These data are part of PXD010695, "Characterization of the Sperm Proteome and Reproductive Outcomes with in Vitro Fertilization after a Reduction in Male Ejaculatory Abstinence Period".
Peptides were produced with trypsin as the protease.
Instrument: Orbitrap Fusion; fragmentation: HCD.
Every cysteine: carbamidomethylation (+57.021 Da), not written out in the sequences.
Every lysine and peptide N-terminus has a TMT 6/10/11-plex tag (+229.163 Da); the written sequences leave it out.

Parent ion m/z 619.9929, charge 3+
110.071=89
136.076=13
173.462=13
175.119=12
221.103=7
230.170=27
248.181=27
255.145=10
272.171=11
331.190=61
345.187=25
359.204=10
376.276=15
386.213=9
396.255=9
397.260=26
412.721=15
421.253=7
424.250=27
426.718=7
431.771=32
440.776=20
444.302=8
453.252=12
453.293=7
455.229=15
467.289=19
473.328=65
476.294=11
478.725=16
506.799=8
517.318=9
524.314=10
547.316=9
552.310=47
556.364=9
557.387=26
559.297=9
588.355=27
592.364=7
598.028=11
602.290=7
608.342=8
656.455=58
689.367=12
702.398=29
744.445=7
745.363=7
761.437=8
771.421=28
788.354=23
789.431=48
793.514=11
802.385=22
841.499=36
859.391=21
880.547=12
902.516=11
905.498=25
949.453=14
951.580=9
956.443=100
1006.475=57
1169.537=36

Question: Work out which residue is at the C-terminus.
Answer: Arginine, symbol R.

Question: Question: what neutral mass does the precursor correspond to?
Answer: It is 1856.957 Da, since (m/z − 1.00728) × 3 gives that value.

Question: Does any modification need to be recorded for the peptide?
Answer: No reportable modification.

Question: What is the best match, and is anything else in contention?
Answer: LSSANSLPAGEQDSPR (0.90)

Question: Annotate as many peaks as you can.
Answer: {"175.119": "y1", "230.170": "intact tag", "255.145": "y2-NH3", "272.171": "y2", "359.204": "y3", "478.725": "y9++", "517.318": "b3", "588.355": "b4", "602.290": "y5", "702.398": "b5", "761.437": "a6", "771.421": "b6-H2O", "788.354": "y7", "789.431": "b6", "859.391": "y8", "902.516": "b7", "956.443": "y9"}

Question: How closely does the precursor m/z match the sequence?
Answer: The mass error is +7.4 ppm, as the calculated m/z is 619.9883.

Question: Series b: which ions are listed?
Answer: b3, b4, b5, b6 and b7.

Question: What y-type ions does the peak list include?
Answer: y1, y2, y3, y5, y7, y8 and y9.

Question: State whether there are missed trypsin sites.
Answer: No missed sites.